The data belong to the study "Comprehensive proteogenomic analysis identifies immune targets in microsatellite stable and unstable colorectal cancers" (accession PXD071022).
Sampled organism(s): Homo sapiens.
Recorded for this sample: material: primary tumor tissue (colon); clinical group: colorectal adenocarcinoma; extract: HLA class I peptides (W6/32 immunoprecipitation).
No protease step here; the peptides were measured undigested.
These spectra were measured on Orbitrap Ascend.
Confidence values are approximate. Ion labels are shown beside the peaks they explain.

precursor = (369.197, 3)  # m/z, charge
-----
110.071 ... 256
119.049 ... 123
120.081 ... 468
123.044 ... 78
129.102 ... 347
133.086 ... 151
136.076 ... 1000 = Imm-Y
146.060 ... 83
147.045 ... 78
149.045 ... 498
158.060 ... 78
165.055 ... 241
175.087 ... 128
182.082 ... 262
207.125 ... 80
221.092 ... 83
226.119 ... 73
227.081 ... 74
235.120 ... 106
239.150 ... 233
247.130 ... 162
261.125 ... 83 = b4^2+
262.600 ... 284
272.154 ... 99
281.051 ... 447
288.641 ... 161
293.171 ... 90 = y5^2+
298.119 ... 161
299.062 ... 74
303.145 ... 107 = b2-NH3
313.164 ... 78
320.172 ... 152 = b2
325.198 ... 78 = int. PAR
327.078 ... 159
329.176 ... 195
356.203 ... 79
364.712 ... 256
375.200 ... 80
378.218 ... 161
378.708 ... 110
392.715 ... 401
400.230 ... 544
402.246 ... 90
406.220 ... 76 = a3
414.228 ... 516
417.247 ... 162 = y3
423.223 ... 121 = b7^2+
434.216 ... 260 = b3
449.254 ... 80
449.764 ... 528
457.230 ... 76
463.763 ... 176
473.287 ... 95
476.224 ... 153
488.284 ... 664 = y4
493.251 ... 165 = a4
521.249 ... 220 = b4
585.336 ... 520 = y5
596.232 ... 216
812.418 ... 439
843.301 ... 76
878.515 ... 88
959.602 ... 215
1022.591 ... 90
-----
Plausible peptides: {"YRNSPAREL": 0.99}
Modified residues: none | Protein's organism: Homo sapiens | Neutral mass: 1104.569 Da | Order not shown by the fragments: Y1-R2, E8-L9